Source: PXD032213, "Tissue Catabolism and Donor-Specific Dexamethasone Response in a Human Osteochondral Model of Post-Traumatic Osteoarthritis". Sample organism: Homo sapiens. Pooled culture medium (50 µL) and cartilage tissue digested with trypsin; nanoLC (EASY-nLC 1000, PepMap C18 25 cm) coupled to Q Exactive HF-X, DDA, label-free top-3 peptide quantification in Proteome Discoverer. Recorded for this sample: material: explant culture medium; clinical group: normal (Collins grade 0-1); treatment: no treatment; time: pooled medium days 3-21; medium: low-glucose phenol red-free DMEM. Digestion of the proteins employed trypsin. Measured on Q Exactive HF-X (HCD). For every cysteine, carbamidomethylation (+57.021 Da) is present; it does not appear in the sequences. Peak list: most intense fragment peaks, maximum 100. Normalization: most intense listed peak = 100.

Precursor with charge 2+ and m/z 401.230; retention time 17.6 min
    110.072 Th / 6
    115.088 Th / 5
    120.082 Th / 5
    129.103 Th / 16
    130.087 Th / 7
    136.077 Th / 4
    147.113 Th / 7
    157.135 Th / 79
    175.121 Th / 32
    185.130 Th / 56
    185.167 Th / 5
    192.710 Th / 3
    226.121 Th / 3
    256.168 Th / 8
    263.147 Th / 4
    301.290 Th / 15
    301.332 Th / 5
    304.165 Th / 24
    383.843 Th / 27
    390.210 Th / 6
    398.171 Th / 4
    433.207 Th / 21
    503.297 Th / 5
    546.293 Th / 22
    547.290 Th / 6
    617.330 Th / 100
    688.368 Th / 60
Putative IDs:
#1 LAALEER (99%)
Formula: C34H60N10O12
Monoisotopic mass: 800.4392 Da
Matched intensity: 76%
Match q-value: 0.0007
Protein's organism: Homo sapiens
Annotated peaks: 617.330: y5 | 157.135: a2 | 688.368: y6 | 185.130: b2 | 175.121: y1 | 304.165: y2 | 546.293: y4 | 433.207: y3 | 256.168: b3 | 547.290: y4 M+1